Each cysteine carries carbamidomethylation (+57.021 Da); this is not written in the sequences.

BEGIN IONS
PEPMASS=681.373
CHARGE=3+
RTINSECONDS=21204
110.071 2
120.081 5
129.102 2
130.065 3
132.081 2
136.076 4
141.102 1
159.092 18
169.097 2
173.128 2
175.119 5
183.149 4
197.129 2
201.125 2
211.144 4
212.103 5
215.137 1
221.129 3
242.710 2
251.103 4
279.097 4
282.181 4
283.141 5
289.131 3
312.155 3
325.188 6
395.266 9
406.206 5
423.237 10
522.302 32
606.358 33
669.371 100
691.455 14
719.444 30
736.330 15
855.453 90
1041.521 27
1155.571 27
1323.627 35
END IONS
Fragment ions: 175.119 y1, 423.237 y3, 522.302 y4, 669.371 y5, 855.453 y6, 1041.521 y7, 1155.571 y8, 211.144 b2, 395.266 b4, 606.358 b6, 719.444 b7, 406.206 y3-NH3, 183.149 a2, 141.102 AP-CO internal, 169.097 AP internal, 173.128 VT-CO internal, 201.125 VT internal, 212.103 PN internal, 282.181 PIA internal, 283.141 APN internal, 325.188 PNI internal, 120.081 immonium F, 159.092 immonium W
Top candidate: LPIAPNIPANWWFVTFR (prob. 0.99)
PTMs: none
Chemical formula: C102H144N24O21
Calculated monoisotopic mass: 2041.0938 Da
Matched intensity: 81%
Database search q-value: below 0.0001
Source protein: Tsp1 domain TSP12 (Precursor),related protein (BN1205_109500, V5BDH0)
Location: 572-588
Order not shown by the fragments: L1-P2, I3-A4, P5-N6, P8-A9, T15-F16

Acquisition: Organisms in this study: Homo sapiens and Toxoplasma gondii RH. Sample conditions: strain: RH AP2XII-1 mAID / AP2XI-2 mAID; material: infected human foreskin fibroblast cells; genotype: AP2XII-1 and AP2XI-2 conditional double knockdown (auxin-inducible degron); treatment: indole-3-acetic acid (AP2 depletion); time: 48 h; medium: DMEM with 10% fetal bovine serum. Proteins were proteolysed with trypsin. Acquired on Q Exactive HF.